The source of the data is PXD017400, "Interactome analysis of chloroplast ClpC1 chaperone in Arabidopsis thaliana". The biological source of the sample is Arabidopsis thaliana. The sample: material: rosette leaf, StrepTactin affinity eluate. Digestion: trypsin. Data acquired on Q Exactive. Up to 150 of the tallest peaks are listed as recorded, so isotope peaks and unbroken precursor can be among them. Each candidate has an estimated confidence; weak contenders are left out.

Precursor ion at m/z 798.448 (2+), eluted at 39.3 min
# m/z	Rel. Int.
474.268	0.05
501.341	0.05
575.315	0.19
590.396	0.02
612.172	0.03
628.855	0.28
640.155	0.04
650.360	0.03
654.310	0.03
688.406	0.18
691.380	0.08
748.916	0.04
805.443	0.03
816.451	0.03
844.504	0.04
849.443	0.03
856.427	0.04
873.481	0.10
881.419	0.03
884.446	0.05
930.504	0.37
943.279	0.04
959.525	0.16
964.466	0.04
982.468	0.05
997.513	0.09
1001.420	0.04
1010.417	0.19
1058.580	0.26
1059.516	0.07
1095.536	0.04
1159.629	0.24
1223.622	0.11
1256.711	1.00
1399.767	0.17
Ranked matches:
1. VPE(+14.02)PTVDETIQILK	probable
PTMs: methylation on E3; Bonds covered: 10 of 13; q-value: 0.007; Species: Arabidopsis thaliana; Stretches of unproven order: T5-V6, I12-K14
Assigned peaks:
501.341  y4+
628.855  y11++
691.380  y12-H2O++
748.916  y13++
844.504  y7+
881.419  b8+
959.525  y8+
964.466  b9-H2O+
982.468  b9+
1095.536  b10+
1159.629  y10+
1223.622  b11+
1256.711  y11+
1399.767  y12+